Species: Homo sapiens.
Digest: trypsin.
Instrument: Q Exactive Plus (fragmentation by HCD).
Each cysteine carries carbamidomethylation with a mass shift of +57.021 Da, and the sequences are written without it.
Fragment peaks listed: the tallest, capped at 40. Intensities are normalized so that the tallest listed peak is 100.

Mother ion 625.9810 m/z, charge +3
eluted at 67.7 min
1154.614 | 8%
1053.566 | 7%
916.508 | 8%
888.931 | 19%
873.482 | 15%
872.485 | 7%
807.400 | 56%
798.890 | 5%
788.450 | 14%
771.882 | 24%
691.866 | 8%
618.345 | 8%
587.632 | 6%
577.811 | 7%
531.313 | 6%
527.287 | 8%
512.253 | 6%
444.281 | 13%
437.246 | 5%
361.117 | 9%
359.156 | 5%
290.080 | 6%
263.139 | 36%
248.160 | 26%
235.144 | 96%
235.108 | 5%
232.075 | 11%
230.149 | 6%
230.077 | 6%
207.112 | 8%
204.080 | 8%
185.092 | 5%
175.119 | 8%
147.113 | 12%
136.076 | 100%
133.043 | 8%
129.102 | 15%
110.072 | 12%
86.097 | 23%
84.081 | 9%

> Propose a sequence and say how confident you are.
VYACEVTHQGLSSPVTK
Chance of being right: 0.99
Alternative assignments: none in contention

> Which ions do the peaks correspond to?
147.113 [y1], 248.160 [y2], 444.281 [y4], 531.313 [y5], 618.345 [y6], 788.450 [y8], 916.508 [y9], 1053.566 [y10], 527.287 [y10(2+)], 1154.614 [y11], 577.811 [y11(2+)], 691.866 [y13(2+)], 771.882 [y14(2+)], 807.400 [y15(2+)], 888.931 [y16(2+)], 263.139 [b2], 129.102 [y1-18], 230.149 [y2-18], 798.890 [y15-17(2+)], 235.144 [a2], 185.092 [int(SP)], 204.080 [int(AC-28)], 207.112 [int(YA-28)], 232.075 [int(AC)], 235.108 [int(YA)], 290.080 [int(CE)], 361.117 [int(ACE)], 84.081 [immonium K-17], 86.097 [immonium L/I], 110.072 [immonium H], 133.043 [immonium C(cam)], 136.076 [immonium Y]